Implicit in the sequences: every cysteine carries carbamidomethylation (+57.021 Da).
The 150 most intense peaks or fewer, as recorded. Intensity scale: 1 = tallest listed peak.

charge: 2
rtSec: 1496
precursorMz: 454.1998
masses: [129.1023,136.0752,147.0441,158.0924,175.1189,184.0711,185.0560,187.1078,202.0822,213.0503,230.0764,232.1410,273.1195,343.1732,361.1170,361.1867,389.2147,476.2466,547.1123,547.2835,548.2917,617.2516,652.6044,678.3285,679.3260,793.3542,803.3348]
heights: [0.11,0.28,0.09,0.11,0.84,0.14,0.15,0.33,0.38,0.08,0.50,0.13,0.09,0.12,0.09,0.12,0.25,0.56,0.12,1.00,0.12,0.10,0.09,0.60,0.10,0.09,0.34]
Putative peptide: NDMASVDR (99%)
Mods: none | Theoretical neutral mass: 906.3865 Da | Precursor mass error: -1.6 ppm | Explained intensity: 74% | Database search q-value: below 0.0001 | Taxon: Solanum lycopersicum | Precursor neutral mass: 906.385 Da | Residues the ladder does not order: V6-D7
Annotation: 547.2835 y5; 175.1189 y1; 678.3285 y6; 476.2466 y4; 230.0764 b2; 202.0822 a2; 187.1078 internal SV; 389.2147 y3; 548.2917 y5 iso1; 158.0924 y1-NH3; 679.3260 y6 iso1; 793.3542 y7; 273.1195 y2-NH3; 361.1170 b3; 213.0503 b2-NH3

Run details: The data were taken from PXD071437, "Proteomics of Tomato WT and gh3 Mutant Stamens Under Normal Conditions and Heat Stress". Derived from Solanum lycopersicum. Recorded for this sample: strain: Micro-Tom; material: stamens from 10 mm floral buds. Digest: trypsin. Tandem mass spectra were obtained on Q Exactive.